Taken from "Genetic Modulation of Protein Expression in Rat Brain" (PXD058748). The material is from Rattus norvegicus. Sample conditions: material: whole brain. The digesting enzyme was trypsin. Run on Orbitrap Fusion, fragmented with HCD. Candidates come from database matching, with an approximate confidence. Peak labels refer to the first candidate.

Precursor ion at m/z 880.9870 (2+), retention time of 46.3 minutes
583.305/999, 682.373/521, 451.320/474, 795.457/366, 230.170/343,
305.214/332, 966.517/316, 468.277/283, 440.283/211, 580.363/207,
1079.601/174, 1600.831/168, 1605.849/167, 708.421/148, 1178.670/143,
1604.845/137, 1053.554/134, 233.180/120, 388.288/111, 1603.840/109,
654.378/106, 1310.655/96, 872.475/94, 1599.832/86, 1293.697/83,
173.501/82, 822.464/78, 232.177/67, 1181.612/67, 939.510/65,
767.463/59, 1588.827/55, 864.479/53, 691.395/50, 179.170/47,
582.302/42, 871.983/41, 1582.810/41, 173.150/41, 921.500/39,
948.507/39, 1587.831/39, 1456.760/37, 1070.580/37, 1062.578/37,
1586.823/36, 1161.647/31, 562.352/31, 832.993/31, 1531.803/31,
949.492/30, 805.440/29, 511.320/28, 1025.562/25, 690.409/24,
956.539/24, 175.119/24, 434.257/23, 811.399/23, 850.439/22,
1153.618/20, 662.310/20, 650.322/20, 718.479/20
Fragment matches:
- 451.320: y1
- 580.363: y2
- 708.421: y3
- 822.464: y4
- 966.517: y6
- 1079.601: y7
- 1178.670: y8
- 1293.697: y9
- 468.277: b1
- 583.305: b2
- 682.373: b3
- 795.457: b4
- 939.510: b6
- 1053.554: b7
- 1181.612: b8
- 1310.655: b9
- 562.352: y2-18
- 690.409: y3-18
- 691.395: y3-17
- 805.440: y4-17
- 948.507: y6-18
- 949.492: y6-17
- 1062.578: y7-17
- 1161.647: y8-17
- 864.479: b5-18
- 921.500: b6-18
- 440.283: a1
- 654.378: a3
- 767.463: a4
- 1025.562: a7
- 1153.618: a8
- 871.983: precursor-18(2+)
- 872.475: precursor-17(2+)
- 305.214: intact tag
Peptide matches:
  (+304.21)-YDVLSGNQEK(+304.21), 0.99
Theoretical neutral mass: 1759.9602 Da | Share of listed intensity explained: 73% | Protein: Synaptic vesicle 2-related protein (Svop, Q9Z2I7) | Residues: 264-273 | Neutral mass: 1759.959 Da | Residues whose order the peaks leave open: S5-G6